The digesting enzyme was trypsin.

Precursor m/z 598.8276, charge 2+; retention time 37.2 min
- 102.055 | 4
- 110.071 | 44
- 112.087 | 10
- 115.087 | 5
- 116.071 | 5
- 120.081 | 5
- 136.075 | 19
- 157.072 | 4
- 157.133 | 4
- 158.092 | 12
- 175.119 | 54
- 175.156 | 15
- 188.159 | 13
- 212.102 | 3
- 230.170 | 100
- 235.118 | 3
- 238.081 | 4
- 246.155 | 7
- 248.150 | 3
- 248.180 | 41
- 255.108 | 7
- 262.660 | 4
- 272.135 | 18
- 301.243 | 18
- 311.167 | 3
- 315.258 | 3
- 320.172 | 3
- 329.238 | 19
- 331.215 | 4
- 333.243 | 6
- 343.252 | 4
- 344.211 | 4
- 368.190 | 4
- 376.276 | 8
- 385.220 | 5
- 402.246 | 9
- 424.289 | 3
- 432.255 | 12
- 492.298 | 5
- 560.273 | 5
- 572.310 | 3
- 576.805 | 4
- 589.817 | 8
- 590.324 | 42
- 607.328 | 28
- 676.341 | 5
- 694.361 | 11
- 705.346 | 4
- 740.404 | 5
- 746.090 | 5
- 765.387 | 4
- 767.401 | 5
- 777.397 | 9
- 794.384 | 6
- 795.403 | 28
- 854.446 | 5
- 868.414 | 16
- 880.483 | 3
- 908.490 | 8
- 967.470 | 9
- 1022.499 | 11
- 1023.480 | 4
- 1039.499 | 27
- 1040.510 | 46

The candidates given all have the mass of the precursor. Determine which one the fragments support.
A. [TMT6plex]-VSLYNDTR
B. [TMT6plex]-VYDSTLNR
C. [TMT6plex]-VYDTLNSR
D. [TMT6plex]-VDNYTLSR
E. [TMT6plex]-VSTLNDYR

B, which is [TMT6plex]-VYDSTLNR.

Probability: 99%
Explained peaks:
- y1, 175.119
- y3, 402.246
- y5, 590.324
- y6, 705.346
- y7, 868.414
- b1, 329.238
- b2, 492.298
- b3, 607.328
- b4, 694.361
- b5, 795.403
- b6, 908.490
- y1-NH3, 158.092
- y2-NH3, 272.135
- y3-NH3, 385.220
- y5-H2O, 572.310
- b5-H2O, 777.397
- a1, 301.243
- precursor-H2O^2, 589.817
- imm. R-NH3, 112.087
- imm. Y, 136.075
- tag ion, 230.170